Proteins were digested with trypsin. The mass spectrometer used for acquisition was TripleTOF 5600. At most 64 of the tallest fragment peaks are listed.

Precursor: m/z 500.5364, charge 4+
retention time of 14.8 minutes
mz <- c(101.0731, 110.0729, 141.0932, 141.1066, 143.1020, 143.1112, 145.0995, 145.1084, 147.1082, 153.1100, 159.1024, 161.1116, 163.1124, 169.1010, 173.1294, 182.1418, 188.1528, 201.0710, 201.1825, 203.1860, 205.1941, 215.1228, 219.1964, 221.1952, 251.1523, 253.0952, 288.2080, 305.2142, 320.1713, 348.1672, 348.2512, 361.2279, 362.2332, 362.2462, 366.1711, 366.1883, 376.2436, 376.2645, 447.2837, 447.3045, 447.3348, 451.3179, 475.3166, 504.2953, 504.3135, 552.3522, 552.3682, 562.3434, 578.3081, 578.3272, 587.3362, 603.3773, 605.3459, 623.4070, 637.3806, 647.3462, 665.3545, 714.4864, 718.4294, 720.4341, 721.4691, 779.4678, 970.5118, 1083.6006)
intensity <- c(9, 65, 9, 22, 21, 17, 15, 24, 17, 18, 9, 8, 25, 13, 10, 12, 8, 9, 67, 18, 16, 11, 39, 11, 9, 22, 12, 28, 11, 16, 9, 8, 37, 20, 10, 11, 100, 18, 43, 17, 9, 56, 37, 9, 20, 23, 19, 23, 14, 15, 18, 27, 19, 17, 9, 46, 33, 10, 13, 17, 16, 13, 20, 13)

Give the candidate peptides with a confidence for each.
[iTRAQ8plex]-AQTIHDLHSLQK[iTRAQ8plex]
Estimated confidence: 99%

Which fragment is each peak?
b1 376.2436; y1 451.3179; y2-NH3 562.3434; b6 970.5118; b3 605.3459; b3-H2O 587.3362; b7 1083.6006; b4 718.4294; int. IHD 366.1711; a1 348.2512; b2 504.2953

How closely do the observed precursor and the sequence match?
The mass error is -15.3 ppm, as the calculated m/z is 500.5441.

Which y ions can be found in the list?
y1.

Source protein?
phosphoenolpyruvate carboxykinase (ATP) (Ahy_A08g038631, A0A445BU86), residues 49 to 60 (shared; other genes: 1).

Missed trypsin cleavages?
Missed sites: 0.